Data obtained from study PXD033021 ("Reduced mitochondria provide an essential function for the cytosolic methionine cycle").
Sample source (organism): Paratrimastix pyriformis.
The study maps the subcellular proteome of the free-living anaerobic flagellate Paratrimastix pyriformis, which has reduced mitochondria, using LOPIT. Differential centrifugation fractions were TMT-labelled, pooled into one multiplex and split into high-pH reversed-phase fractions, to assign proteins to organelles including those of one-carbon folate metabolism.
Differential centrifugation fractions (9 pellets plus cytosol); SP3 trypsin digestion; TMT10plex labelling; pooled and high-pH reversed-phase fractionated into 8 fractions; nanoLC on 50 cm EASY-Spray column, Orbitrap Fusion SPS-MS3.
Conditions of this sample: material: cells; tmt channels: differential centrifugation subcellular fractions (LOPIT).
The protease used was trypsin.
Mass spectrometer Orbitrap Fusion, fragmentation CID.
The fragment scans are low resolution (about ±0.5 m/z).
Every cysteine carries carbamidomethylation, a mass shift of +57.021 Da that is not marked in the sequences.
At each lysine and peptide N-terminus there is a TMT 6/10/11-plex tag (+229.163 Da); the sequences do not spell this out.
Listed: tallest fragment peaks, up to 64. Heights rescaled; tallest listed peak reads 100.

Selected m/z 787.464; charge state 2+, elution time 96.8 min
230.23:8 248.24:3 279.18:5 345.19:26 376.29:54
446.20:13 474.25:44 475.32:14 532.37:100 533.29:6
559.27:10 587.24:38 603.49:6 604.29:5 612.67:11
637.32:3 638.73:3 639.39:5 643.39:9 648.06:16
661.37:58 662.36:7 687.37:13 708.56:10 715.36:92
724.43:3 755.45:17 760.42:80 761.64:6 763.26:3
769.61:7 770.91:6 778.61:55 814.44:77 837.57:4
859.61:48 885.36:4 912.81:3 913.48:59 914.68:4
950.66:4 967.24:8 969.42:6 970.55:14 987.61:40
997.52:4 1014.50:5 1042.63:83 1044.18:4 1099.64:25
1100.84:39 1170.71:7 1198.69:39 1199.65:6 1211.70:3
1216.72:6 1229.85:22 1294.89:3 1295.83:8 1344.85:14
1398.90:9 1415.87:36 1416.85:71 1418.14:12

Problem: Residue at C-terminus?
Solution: Lysine, i.e. K.

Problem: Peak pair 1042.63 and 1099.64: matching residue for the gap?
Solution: A difference of 57.01 is observed; it matches glycine (G), residue mass 57.02.

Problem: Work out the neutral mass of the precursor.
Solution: Subtract 1.00728 from the m/z and multiply the result by 2: 1572.913 Da.

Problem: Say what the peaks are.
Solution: b1 (345.19), y1 (376.29), a2 (446.20), b2 (474.25), y2 (475.32), y3 (532.37), y3 M+1 (533.29), a3 (559.27), b3 (587.24), y4-H2O (643.39), y4 (661.37), y4 M+1 (662.36), a4 (687.37), b4 (715.36), y5 (760.42), prec-H2O^2 (778.61), b5 (814.44), y6 (859.61), b6 (913.48), y7-NH3 (970.55), y7 (987.61), a7 (1014.50), b7 (1042.63), b8 (1099.64), y8 (1100.84), a9 (1170.71), b9 (1198.69), b9 M+1 (1199.65), y9-H2O (1211.70), y9 (1229.85)

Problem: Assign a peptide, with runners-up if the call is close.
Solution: DELQVVEGVK [almost certain, 99%]

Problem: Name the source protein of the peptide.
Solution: Chaperonin 60 (PAPYR_10635, B0F464), residues 200 to 209.

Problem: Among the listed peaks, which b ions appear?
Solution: b1, b2, b3, b4, b5, b6, b7, b8 and b9.

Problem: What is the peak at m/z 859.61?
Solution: The annotation at m/z 859.61 is y6, which stands for the last 6 residues (VVEGVK), charge 1+.